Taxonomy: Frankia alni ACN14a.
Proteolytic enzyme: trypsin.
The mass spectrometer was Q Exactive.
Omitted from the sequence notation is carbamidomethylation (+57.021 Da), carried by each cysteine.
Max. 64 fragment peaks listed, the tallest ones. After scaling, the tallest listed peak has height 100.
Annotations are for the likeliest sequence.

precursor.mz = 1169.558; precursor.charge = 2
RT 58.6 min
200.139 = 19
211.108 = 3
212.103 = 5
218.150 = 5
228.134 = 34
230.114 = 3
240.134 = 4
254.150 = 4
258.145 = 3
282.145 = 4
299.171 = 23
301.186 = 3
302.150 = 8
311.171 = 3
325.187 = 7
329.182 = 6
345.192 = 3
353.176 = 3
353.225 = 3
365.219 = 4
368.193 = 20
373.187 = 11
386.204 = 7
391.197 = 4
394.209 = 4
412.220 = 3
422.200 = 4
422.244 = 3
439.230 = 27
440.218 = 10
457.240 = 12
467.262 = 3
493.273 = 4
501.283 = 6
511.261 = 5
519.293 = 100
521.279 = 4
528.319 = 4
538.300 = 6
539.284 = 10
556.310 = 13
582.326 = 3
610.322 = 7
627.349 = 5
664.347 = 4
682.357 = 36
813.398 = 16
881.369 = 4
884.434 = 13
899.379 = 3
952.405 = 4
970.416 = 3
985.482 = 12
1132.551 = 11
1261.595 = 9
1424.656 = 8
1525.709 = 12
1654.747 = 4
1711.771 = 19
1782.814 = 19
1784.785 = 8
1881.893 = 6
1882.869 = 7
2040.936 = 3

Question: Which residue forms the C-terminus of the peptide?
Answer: Lysine (K)

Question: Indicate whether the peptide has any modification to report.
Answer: Modifications to report: none.

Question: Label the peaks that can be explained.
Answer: 200.139 a(2); 211.108 b(2)-NH3; 212.103 int. ASA-H2O; 218.150 y(2); 228.134 b(2); 230.114 int. ASA; 240.134 int. SAV-H2O; 258.145 int. SAV; 282.145 b(3)-NH3; 299.171 b(3); 302.150 int. PGF; 329.182 int. ASAV; 365.219 y(3); 368.193 b(4)-H2O; 373.187 int. PGFA; 386.204 b(4); 422.244 y(4); 439.230 b(5)-H2O; 440.218 b(5)-NH3; 457.240 b(5); 519.293 y(5); 538.300 b(6)-H2O; 539.284 b(6)-NH3; 556.310 b(6); 610.322 b(7)-NH3; 627.349 b(7); 682.357 y(6); 884.434 y(8); 985.482 y(9); 1132.551 y(10); 1261.595 y(11); 1424.656 y(12); 1525.709 b(15); 1654.747 y(14); 1711.771 y(15); 1782.814 y(16)

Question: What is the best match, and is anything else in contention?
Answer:
1. NLASAVAGETYEFTAMYPGFAK	99%

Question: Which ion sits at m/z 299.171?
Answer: It is b(3) at m/z 299.171: the first 3 residues (NLA), charge 1+.